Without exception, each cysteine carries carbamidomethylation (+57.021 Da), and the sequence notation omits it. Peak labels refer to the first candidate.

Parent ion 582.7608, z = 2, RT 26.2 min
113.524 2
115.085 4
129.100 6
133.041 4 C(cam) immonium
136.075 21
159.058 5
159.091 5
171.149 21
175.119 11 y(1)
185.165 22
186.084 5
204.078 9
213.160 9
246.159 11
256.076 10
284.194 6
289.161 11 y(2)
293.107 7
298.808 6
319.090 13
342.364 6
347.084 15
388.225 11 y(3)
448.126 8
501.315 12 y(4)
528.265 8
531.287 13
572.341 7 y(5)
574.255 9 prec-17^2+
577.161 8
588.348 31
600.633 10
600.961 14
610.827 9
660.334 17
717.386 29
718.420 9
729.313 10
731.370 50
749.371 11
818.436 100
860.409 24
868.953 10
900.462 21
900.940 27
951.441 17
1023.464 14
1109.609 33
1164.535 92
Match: DCEMGAIVNR (fairly confident, 90%)
Modified residues: only the fixed ones; Formula: C45H77N15O17S2; Calculated monoisotopic mass: 1163.5063 Da; Precursor mass error: +0.6 ppm; Intensity explained: 8%; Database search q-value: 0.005; Observed mass: 1163.507 Da; Order taken from the database: D1-G5

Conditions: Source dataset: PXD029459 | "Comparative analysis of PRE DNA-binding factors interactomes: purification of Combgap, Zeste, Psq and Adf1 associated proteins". The sample originates from Drosophila melanogaster. Peptides were produced with trypsin as the protease. Instrument of acquisition: Orbitrap Fusion Lumos.